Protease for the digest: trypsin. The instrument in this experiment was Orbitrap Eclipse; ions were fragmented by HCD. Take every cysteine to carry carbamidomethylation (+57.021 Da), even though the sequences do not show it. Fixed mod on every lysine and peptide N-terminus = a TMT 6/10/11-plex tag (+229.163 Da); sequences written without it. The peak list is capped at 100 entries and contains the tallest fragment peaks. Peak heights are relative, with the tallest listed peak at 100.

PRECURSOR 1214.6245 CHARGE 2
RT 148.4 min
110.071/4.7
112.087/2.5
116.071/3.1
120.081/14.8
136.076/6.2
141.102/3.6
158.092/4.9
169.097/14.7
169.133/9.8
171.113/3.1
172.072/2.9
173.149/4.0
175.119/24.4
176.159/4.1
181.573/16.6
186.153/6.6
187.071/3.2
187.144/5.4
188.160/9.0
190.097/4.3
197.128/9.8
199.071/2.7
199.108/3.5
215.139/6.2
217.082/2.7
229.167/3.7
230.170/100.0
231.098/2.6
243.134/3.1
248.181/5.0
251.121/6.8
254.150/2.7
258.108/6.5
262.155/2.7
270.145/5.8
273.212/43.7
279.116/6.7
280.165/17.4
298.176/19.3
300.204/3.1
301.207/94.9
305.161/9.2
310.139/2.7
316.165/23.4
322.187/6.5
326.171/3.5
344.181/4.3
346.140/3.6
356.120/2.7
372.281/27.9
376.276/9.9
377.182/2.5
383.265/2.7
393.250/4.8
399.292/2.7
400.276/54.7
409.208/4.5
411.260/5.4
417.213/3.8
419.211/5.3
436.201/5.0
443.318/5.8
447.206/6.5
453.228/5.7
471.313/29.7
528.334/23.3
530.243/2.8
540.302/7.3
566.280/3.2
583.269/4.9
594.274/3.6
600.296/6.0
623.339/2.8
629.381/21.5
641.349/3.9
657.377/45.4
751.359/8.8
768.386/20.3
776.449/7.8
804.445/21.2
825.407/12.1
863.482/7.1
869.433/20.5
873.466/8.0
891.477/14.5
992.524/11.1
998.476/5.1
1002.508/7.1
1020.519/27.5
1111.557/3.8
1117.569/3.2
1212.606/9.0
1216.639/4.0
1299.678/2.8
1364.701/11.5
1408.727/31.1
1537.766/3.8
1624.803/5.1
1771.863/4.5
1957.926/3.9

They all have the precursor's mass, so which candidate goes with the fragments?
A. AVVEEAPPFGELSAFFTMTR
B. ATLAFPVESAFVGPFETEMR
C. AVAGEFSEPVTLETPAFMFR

C

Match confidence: 99%
Labelled peaks:
mz,ion
112.087,Imm-R-NH3
120.081,Imm-F
141.102,internal-PA-CO
158.092,y1-NH3
169.097,internal-PA
169.133,internal-PV-CO
171.113,internal-VA
175.119,y1
187.071,internal-GE
187.144,internal-TL-CO
197.128,internal-PV
199.071,internal-SE-H2O
199.108,internal-TP
215.139,internal-TL
217.082,internal-SE
230.170,cleaved tag
231.098,internal-ET
243.134,internal-LE
251.121,internal-FM-CO
258.108,internal-AGE
270.145,internal-TPA
273.212,a1
279.116,internal-FM
280.165,internal-PVT-H2O
298.176,internal-PVT
301.207,b1
305.161,y2-NH3
316.165,internal-PAF
322.187,y2
326.171,internal-EPV
344.181,internal-TLE
372.281,a2
400.276,b2
411.260,internal-PVTL
417.213,internal-TPAF
436.201,y3-NH3
443.318,a3
447.206,internal-PAFM
453.228,y3
471.313,b3
528.334,b4
540.302,internal-PVTLE
583.269,y4-NH3
594.274,internal-PAFMF
600.296,y4
629.381,a5
641.349,internal-PVTLET
657.377,b5
751.359,y6-NH3
768.386,y6
776.449,a6
804.445,b6
863.482,a7
869.433,y7
873.466,b7-H2O
891.477,b7
992.524,a8
998.476,y8
1002.508,b8-H2O
1020.519,b8
1111.557,y9
1117.569,b9
1212.606,y10
1216.639,b10
1299.678,b11-H2O
1408.727,y12
1537.766,y13
1624.803,y14
1771.863,y15
1957.926,y17